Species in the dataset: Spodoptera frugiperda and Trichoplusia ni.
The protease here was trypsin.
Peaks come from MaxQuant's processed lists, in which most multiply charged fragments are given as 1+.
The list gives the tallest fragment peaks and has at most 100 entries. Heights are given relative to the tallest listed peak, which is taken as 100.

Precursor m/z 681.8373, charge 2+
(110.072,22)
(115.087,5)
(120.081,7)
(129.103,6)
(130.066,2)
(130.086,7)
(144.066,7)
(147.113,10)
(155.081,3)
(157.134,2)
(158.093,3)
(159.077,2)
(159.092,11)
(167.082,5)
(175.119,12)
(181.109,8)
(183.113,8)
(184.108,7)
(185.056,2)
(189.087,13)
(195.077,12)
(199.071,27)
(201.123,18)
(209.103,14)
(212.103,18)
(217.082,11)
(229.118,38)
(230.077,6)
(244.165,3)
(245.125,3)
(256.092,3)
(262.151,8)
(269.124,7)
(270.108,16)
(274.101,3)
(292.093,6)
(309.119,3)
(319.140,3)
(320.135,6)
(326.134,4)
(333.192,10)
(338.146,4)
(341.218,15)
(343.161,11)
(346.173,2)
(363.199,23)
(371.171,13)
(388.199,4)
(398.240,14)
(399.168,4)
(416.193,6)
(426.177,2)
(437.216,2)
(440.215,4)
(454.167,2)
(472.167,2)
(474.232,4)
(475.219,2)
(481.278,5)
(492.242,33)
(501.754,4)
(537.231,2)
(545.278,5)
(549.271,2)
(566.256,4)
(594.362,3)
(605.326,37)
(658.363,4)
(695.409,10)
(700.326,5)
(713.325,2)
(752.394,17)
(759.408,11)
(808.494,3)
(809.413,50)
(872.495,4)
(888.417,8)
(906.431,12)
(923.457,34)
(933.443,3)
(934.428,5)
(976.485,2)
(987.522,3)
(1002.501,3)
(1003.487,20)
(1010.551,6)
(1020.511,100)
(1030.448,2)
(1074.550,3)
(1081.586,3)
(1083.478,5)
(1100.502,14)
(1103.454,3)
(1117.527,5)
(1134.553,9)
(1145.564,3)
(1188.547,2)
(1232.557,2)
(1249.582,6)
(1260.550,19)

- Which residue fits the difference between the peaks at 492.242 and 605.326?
  Observed difference: 113.084. Matching residue: leucine or isoleucine (L/I). Residue mass: 113.084.

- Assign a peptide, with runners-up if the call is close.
  LDNPNGFIETSR
Probability: 0.99

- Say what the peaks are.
    120.081 immonium F
  158.093 y1-NH3
  175.119 y1
  184.108 internal NP-CO
  189.087 internal TS
  201.123 a2
  212.103 internal NP
  229.118 b2
  230.077 internal DN
  245.125 y2-NH3
  262.151 y2
  269.124 internal PNG
  319.140 internal NGF
  326.134 b3-NH3
  343.161 b3
  346.173 y3-NH3
  363.199 y3
  416.193 internal PNGF
  440.215 b4
  474.232 y4-H2O
  475.219 y4-NH3
  492.242 y4
  501.754 y9-H2O²⁺
  537.231 b5-NH3
  605.326 y5
  752.394 y6
  809.413 y7
  906.431 y8-NH3
  923.457 y8
  1002.501 y9-H2O
  1003.487 y9-NH3
  1020.511 y9
  1117.527 y10-NH3
  1134.553 y10
  1188.547 b11
  1232.557 y11-NH3
  1249.582 y11

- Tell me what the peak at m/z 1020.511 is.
  m/z 1020.511 corresponds to y9, i.e. the last 9 residues (PNGFIETSR), charge 1+.

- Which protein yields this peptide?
  Protein 4.1 homolog isoform X1 (LOC118277426, A0A9R0DGM8, Spodoptera frugiperda), residues 1041 to 1052; it is shared, with other genes numbering 1.